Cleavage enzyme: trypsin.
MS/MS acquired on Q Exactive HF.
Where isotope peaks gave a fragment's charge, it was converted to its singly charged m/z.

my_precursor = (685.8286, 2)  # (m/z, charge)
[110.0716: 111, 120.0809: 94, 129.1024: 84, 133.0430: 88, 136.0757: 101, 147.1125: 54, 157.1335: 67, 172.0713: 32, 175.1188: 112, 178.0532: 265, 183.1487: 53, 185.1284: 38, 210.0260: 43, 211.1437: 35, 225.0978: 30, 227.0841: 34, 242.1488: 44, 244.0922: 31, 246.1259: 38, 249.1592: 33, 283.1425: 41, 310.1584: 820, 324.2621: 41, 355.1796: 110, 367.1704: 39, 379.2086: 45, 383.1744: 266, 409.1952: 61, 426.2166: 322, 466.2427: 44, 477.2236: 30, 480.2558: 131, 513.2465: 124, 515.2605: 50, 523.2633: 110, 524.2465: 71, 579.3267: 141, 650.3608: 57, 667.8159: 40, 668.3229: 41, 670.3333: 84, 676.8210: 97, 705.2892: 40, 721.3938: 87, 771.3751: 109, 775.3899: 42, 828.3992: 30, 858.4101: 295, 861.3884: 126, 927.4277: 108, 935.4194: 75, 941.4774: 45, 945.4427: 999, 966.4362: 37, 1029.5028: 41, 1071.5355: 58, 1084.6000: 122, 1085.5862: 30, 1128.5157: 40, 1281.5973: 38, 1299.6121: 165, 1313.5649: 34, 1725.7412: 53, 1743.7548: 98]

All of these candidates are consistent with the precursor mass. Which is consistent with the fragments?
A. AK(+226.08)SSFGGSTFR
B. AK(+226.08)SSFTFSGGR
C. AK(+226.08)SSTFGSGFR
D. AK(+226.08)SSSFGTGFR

C
Matched b and y fragment ions: 8 for A, 8 for B, 11 for C and 9 for D.

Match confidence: 90%
Identified fragments:
120.0809,imm(F)
175.1188,y1
379.2086,y3
409.1952,b2-NH3
426.2166,b2
466.2427,y4
513.2465,b3
523.2633,y5
670.3333,y6
676.8210,p-H2O 2+
771.3751,y7
858.4101,y8
927.4277,y9-H2O
945.4427,y9
1281.5973,y10-H2O
1299.6121,y10